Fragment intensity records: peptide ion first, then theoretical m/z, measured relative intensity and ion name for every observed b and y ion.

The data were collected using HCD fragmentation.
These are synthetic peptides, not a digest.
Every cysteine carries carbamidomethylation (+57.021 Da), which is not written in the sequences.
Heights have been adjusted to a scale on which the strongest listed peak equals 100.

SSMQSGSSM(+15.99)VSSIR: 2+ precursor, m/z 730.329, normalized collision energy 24
{175.071, 4} "b2", {175.119, 12} "y1", {288.203, 6} "y2", {306.112, 7} "b3", {375.235, 14} "y3", {434.170, 26} "b4", {462.267, 30} "y4", {521.202, 16} "b5",
{561.336, 13} "y5", {577.777, 32} "y11(2+)", {643.297, 39} "y12(2+)", {665.256, 5} "b7", {686.813, 4} "y13(2+)", {708.371, 11} "y6", {752.288, 1} "b8", {795.403, 22} "y7",
{882.435, 18} "y8", {899.323, 1} "b9", {939.456, 67} "y9", {998.392, 9} "b10", {1026.488, 100} "y10", {1085.424, 5} "b11", {1154.547, 21} "y11", {1285.540, 3} "b13",
{1285.588, 3} "y12"

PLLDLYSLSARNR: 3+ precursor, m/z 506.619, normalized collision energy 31
{175.119, 2} "y1", {211.144, 17} "b2", {289.162, 1} "y2", {302.170, 1} "y5(2+)", {324.228, 2} "b3", {358.712, 1} "y6(2+)", {402.228, 2} "y7(2+)", {439.255, 2} "b4",
{483.759, 7} "y8(2+)", {516.300, 1} "y4", {540.301, 25} "y9(2+)", {552.339, 1} "b5", {597.815, 32} "y10(2+)", {603.332, 1} "y5", {654.357, 100} "y11(2+)", {710.899, 49} "y12(2+)",
{716.416, 1} "y6", {803.448, 1} "y7", {966.512, 1} "y8"

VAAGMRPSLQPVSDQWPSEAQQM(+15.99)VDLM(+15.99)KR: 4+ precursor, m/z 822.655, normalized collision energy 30
{171.113, 38} "b2", {175.119, 13} "y1", {242.150, 10} "b3", {303.214, 3} "y2", {506.274, 22} "b10(2+)", {522.253, 7} "y13(3+)", {554.800, 15} "b11(2+)", {563.333, 11} "y4",
{586.313, 7} "b6", {604.334, 6} "b12(2+)", {626.313, 5} "y10(2+)", {678.360, 11} "y5", {690.834, 6} "y11(2+)", {734.350, 7} "y12(2+)", {759.693, 18} "y19(3+)", {769.393, 5} "b15(2+)",
{770.398, 14} "b8", {777.429, 7} "y6", {782.877, 100} "y13(2+)", {802.379, 4} "y20(3+)", {862.433, 9} "b16(2+)", {875.916, 22} "y14(2+)", {883.482, 25} "b9", {924.464, 9} "y7",
{939.945, 9} "y15(2+)", {997.459, 12} "y16(2+)", {1011.540, 84} "b10", {1039.835, 13} "y27(3+)", {1040.975, 29} "y17(2+)", {1052.523, 8} "y8", {1063.514, 9} "y28(3+)", {1090.509, 6} "y18(2+)",
{1108.593, 5} "b11", {1139.036, 27} "y19(2+)", {1207.662, 6} "b12", {1251.618, 4} "y10", {1537.779, 5} "b15", {1564.746, 13} "y13"

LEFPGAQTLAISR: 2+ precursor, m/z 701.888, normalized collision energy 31
{175.119, 41} "y1", {243.134, 55} "b2", {262.151, 6} "y2", {446.272, 7} "y4", {507.291, 100} "y10(2+)", {559.356, 5} "y5", {580.825, 51} "y11(2+)", {645.346, 19} "y12(2+)",
{660.404, 9} "y6", {788.462, 8} "y7", {916.521, 22} "y9", {1013.574, 65} "y10", {1160.642, 8} "y11"

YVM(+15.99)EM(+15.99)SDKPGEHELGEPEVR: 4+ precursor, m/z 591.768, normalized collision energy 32
{175.119, 18} "y1", {250.645, 26} "y4(2+)", {263.139, 48} "b2", {274.187, 68} "y2", {403.230, 5} "y3", {410.174, 15} "b3", {479.532, 9} "b12(3+)", {492.920, 2} "y13(3+)",
{500.283, 96} "y4", {522.546, 20} "b13(3+)", {531.262, 2} "y14(3+)", {533.270, 17} "y9(2+)", {539.217, 3} "b4", {560.273, 2} "y15(3+)", {579.248, 6} "b15(3+)", {609.284, 11} "y16(3+)",
{622.262, 4} "b16(3+)", {626.302, 5} "y11(2+)", {629.325, 11} "y5", {650.265, 3} "b11(2+)", {674.828, 70} "y12(2+)", {686.347, 100} "y6", {701.310, 96} "y18(3+)", {718.795, 6} "b12(2+)",
{734.333, 28} "y19(3+)", {738.876, 25} "y13(2+)", {783.316, 5} "b13(2+)", {796.389, 7} "y14(2+)", {799.431, 62} "y7", {839.905, 24} "y15(2+)", {913.423, 11} "y16(2+)", {928.473, 27} "y8",
{932.890, 4} "b16(2+)", {977.944, 10} "y17(2+)", {1348.649, 5} "y12"

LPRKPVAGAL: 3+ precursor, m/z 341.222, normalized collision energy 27
{132.102, 100} "y1", {203.139, 7} "y2", {211.144, 3} "b2", {248.174, 1} "b4(2+)", {296.700, 4} "b5(2+)", {346.234, 7} "b6(2+)", {367.245, 10} "b3", {381.753, 11} "b7(2+)",
{410.264, 38} "b8(2+)", {445.782, 56} "b9(2+)", {454.787, 6} "y9(2+)", {495.340, 14} "b4", {592.393, 3} "b5", {691.461, 14} "b6", {762.498, 9} "b7", {819.520, 10} "b8"

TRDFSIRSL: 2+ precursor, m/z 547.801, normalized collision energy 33
{132.102, 11} "y1", {219.134, 29} "y2", {258.156, 20} "b2", {304.145, 2} "b5(2+)", {373.183, 36} "b3", {375.235, 13} "y3", {438.738, 65} "b7(2+)", {482.254, 23} "b8(2+)",
{488.319, 11} "y4", {497.277, 17} "y8(2+)", {520.251, 9} "b4", {575.351, 33} "y5", {607.283, 44} "b5", {720.367, 33} "b6", {722.420, 68} "y6", {837.446, 100} "y7",
{876.469, 1} "b7"

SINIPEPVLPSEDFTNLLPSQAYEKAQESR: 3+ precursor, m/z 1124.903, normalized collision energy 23
{175.119, 1} "y1", {201.123, 7} "b2", {262.151, 1} "y2", {315.166, 92} "b3", {391.194, 1} "y3", {428.250, 42} "b4", {505.749, 1} "y8(2+)", {519.252, 1} "y4",
{525.303, 2} "b5", {541.267, 1} "y9(2+)", {590.289, 1} "y5", {654.346, 3} "b6", {697.339, 6} "y12(2+)", {718.384, 1} "y6", {753.881, 1} "y13(2+)", {847.427, 1} "y7",
{850.467, 2} "b8", {867.444, 1} "y15(2+)", {963.551, 2} "b9", {991.503, 1} "y17(2+)", {1010.490, 1} "y8", {1049.016, 1} "y18(2+)", {1113.537, 1} "y19(2+)", {1205.580, 16} "y21(2+)",
{1262.122, 5} "y22(2+)", {1311.656, 1} "y23(2+)", {1360.182, 18} "y24(2+)", {1393.671, 7} "y12", {1424.704, 3} "y25(2+)", {1473.230, 100} "y26(2+)", {1506.755, 1} "y13", {1529.772, 1} "y27(2+)",
{1586.793, 1} "y28(2+)"

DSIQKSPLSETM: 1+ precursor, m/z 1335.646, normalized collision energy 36
{150.058, 2} "y1", {203.066, 15} "b2", {251.106, 20} "y2", {316.150, 37} "b3", {380.149, 1} "y3", {444.209, 41} "b4", {467.181, 6} "y4", {572.304, 15} "b5",
{580.265, 3} "y5", {659.336, 100} "b6", {677.317, 48} "y6", {756.389, 5} "b7", {764.349, 15} "y7", {869.473, 5} "b8", {892.444, 10} "y8", {956.505, 2} "b9"

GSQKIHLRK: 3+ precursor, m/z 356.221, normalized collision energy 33
{145.061, 17} "b2", {147.113, 32} "y1", {277.182, 43} "y4(2+)", {303.214, 25} "y2", {333.724, 21} "y5(2+)", {397.772, 22} "y6(2+)", {416.298, 63} "y3", {505.317, 4} "y8(2+)",
{553.357, 100} "y4", {666.441, 63} "y5", {794.536, 9} "y6"